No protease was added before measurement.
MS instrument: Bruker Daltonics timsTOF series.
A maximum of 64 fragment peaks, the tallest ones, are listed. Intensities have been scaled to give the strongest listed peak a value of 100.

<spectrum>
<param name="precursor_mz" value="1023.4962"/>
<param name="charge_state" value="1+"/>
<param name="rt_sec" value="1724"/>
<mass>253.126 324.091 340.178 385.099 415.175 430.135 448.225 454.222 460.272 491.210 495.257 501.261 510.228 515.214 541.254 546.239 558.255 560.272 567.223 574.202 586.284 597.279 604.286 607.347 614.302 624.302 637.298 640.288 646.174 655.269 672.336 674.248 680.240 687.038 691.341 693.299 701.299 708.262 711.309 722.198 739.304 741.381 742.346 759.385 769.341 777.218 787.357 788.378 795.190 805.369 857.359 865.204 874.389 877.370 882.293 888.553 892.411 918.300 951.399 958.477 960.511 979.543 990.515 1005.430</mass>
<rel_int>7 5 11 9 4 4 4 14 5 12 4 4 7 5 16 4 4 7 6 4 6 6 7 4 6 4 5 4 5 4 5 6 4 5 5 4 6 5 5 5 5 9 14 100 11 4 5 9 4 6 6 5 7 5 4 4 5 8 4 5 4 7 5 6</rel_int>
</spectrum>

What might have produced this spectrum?
TYPELNSSI
Confidence: 0.99

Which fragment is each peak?
454.22,int(PELN)
491.21,b4
541.25,int(PELNS)
586.28,b5-18
604.29,b5
701.30,b6-17
741.38,y7-18
742.35,y7-17
759.39,y7
787.36,b7-18
805.37,b7
874.39,b8-18
892.41,b8

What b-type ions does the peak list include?
b4, b5, b7 and b8.